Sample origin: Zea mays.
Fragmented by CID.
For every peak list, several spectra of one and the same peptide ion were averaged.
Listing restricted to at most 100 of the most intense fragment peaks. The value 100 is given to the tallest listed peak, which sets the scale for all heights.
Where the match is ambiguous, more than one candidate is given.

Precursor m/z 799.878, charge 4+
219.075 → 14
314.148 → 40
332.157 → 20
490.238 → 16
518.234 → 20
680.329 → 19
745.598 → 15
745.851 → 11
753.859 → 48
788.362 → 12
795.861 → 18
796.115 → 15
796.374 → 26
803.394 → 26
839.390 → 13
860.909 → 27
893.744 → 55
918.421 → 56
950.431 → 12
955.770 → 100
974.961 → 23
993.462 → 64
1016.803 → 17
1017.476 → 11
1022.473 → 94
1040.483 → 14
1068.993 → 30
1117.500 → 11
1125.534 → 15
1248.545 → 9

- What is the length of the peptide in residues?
  Length: 26 residues.

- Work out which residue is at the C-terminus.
  It is lysine (K).

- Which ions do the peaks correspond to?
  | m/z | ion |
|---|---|
| 680.329 | y11++ |
| 753.859 | y12++ +F |
| 803.394 | y13++ +V |
| 860.909 | y14++ +D |
| 918.421 | y15++ +D |
| 974.961 | y16++ +L |
| 1040.483 | y17++ +M |
| 1068.993 | y18++ +G |
| 1125.534 | y19++ +L |
| 796.374 | y20+++ +H |
| 839.390 | y21+++ +E |
| 893.744 | y22+++ +Y |
| 955.770 | y23+++ +W |
| 993.462 | y24+++ +L |
| 1022.473 | y25+++ +S |
| 219.075 | b2 +MS |
| 332.157 | b3 +L |
| 518.234 | b4 +W |
| 1117.500 | b9 |
| 1248.545 | b10 +M |
| 314.148 | b3-H2O |
| 490.238 | a4 |

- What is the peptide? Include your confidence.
  MSLWYEHLGMLDDVFQRPESVEC[+57.0215]VQK, 99%

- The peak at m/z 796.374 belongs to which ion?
  At m/z 796.374: y20+++, corresponding to the last 20 residues (HLGMLDDVFQRPESVECVQK), charge 3+.

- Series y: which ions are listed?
  y11, y12, y13, y14, y15, y16, y17, y18, y19, y20, y21, y22, y23, y24 and y25.